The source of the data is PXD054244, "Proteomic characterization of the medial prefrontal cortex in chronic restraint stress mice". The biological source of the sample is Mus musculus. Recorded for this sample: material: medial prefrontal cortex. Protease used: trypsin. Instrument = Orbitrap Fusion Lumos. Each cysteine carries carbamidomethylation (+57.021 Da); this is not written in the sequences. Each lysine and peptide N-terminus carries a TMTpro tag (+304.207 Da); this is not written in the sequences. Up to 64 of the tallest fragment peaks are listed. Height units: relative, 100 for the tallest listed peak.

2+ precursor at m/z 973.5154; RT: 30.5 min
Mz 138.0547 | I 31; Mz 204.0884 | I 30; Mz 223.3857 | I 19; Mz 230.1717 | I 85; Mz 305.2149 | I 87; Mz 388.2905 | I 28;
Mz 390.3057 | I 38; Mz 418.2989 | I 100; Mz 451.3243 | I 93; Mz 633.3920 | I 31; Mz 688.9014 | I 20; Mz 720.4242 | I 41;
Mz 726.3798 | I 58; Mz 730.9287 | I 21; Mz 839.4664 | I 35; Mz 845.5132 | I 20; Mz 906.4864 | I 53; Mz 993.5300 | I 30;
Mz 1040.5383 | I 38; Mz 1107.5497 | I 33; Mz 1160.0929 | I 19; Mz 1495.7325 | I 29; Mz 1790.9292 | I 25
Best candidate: LSQSADSNLCDK
Probability correct: 0.99
Lower-ranked matches: n/a
Formula: C68[13C]14H138N18[15N]4O29S
Monoisotopic mass: 1945.0072 Da
Intensity explained: 66%
Organism: Mus musculus
Order taken from the database: S2-Q3, A5-D6, C10-D11
Labelled peaks:
Mz 138.0547 | I 31 | label n/a; Mz 204.0884 | I 30 | label n/a; Mz 223.3857 | I 19 | label n/a; Mz 230.1717 | I 85 | label n/a; Mz 305.2149 | I 87 | label cleaved tag; Mz 388.2905 | I 28 | label n/a;
Mz 390.3057 | I 38 | label a1; Mz 418.2989 | I 100 | label b1; Mz 451.3243 | I 93 | label y1; Mz 633.3920 | I 31 | label b3; Mz 688.9014 | I 20 | label n/a; Mz 720.4242 | I 41 | label b4;
Mz 726.3798 | I 58 | label y3; Mz 730.9287 | I 21 | label n/a; Mz 839.4664 | I 35 | label y4; Mz 845.5132 | I 20 | label n/a; Mz 906.4864 | I 53 | label b6; Mz 993.5300 | I 30 | label b7;
Mz 1040.5383 | I 38 | label y6; Mz 1107.5497 | I 33 | label b8; Mz 1160.0929 | I 19 | label n/a; Mz 1495.7325 | I 29 | label n/a; Mz 1790.9292 | I 25 | label n/a